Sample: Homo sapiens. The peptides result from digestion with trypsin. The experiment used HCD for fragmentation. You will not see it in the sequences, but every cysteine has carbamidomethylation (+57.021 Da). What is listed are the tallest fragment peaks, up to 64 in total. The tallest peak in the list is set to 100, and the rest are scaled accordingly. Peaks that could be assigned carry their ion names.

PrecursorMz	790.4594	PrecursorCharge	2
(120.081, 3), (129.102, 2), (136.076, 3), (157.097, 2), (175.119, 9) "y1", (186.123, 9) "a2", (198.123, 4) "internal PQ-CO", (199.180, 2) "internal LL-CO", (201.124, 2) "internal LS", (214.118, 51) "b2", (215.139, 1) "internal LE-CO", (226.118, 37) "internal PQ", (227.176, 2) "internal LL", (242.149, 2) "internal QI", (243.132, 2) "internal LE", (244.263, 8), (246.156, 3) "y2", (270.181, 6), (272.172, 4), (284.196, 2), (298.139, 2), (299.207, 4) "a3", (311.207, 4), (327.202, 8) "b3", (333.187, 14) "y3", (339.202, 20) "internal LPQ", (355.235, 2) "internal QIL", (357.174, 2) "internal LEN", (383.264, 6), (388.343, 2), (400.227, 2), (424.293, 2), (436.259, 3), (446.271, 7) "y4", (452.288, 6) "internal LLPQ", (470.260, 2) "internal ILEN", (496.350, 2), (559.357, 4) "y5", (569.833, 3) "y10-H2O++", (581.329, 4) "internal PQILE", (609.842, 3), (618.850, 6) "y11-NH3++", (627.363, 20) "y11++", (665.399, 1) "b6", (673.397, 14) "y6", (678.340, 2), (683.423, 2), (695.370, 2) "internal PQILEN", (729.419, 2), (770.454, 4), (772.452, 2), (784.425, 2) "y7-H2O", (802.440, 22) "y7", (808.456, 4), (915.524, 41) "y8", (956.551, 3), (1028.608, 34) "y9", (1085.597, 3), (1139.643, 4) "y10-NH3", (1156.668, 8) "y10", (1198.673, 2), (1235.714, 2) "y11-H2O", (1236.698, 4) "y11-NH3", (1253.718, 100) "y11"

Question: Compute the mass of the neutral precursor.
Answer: 1578.904 Da [(m/z − 1.00728) × 2].

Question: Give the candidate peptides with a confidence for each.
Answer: {"(carb)-GLLPQILENLLSAR": "very strong"}

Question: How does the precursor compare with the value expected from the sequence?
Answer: The deviation from the calculated m/z of 790.4619 is -3.2 ppm.

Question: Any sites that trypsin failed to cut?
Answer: No missed cleavages.

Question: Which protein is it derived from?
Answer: DNA polymerase delta catalytic subunit (POLD1, P28340), residues 654 to 667.

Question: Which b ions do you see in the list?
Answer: b2, b3 and b6.